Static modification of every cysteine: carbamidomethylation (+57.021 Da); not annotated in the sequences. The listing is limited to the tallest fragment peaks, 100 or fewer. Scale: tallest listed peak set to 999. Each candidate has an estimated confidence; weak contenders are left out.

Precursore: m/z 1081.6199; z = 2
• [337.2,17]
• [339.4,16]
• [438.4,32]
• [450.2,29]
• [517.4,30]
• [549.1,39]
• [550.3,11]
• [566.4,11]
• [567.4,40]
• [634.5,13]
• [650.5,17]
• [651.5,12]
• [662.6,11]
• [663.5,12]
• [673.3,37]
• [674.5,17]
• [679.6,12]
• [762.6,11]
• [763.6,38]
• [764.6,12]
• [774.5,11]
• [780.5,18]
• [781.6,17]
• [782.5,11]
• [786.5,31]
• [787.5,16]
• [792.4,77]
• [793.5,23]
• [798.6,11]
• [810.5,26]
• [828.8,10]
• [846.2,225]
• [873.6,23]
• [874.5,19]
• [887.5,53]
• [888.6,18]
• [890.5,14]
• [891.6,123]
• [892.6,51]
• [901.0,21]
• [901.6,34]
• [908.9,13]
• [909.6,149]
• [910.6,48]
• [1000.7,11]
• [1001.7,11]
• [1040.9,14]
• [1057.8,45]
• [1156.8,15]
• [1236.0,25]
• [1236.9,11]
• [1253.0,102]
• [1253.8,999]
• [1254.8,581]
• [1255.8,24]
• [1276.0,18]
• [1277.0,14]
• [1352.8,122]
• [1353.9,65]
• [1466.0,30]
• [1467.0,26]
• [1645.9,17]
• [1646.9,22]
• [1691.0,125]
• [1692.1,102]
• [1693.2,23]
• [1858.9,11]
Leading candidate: ETIQPQLVPVGLTLGVNVQ[Deamidated]R
How sure: 70%
Other possibilities: ETIQPQLVPVGLTLGVN[Deamidated]VQR - 25%
The site of the modification is ambiguous.
Observed mass: 2161.225 Da
Peaks accounted for (best match): 517.4 = y4; 786.5 = y7; 887.5 = y8; 1057.8 = y10; 1253.8 = y12; 1352.8 = y13; 1466.0 = y14; 1691.0 = y16; 846.2 = y16(2+); 810.5 = b7; 909.6 = b8; 901.0 = y17-H2O(2+); 792.4 = b7-H2O; 891.6 = b8-H2O; 787.5 = y7 isotope; 888.6 = y8 isotope; 910.6 = b8 isotope; 1254.8 = y12 isotope; 1353.9 = y13 isotope; 1467.0 = y14 isotope; 1692.1 = y16 isotope

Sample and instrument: Digestion of the proteins employed trypsin. Spectra were recorded on LTQ Orbitrap Elite using CID fragmentation. Low-resolution MS/MS; allow 0.5 m/z on fragment masses.